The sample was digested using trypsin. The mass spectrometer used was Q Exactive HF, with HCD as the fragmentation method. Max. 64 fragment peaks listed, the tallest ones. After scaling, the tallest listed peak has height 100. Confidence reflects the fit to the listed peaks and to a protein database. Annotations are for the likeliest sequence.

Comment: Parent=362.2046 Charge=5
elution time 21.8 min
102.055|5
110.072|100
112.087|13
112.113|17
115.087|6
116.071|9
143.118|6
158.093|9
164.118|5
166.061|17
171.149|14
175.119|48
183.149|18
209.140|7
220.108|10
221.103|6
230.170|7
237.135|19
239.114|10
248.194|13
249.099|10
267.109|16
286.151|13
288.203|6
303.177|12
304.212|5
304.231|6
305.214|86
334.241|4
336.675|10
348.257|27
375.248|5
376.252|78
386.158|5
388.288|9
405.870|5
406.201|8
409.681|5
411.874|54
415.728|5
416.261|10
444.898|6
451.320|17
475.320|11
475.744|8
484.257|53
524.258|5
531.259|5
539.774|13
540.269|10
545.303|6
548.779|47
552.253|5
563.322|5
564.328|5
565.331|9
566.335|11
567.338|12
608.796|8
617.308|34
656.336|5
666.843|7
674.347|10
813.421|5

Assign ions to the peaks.
175.119 [y1+], 303.177 [y2+], 416.261 [y3+], 545.303 [y4+], 674.347 [y5+], 415.728 [y6++], 484.257 [y7++], 548.779 [y8++], 617.308 [y9++], 411.874 [y9+++], 666.843 [y10++], 444.898 [y10+++], 376.252 [b1+], 475.320 [b2+], 158.093 [y1-NH3+], 286.151 [y2-NH3+], 656.336 [y5-H2O+], 813.421 [y6-NH3+], 475.744 [y7-NH3++], 539.774 [y8-H2O++], 540.269 [y8-NH3++], 608.796 [y9-NH3++], 348.257 [a1+], 209.140 [int. VH-CO], 237.135 [int. VH], 239.114 [int. HE-CO], 249.099 [int. HE-H2O], 267.109 [int. HE], 552.253 [int. EHRE], 102.055 [immonium E], 110.072 [immonium H], 112.087 [immonium R-NH3], 305.214 [tag ion]

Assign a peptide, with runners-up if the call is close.
(tmtpro)-AVVHEHREELQR
Confidence: very strong
Not ruled out: none

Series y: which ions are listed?
y1, y2, y3, y4, y5, y6, y7, y8, y9 and y10.

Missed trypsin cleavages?
1 (after R7).

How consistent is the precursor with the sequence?
The m/z should be 362.2037 in theory, so the error is +2.5 ppm.

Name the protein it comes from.
CBS domain-containing protein CBSX3, mitochondrial (CBSX3, Q9LEV3), residues 186 to 197; the same sequence is also encoded elsewhere (other genes: 2).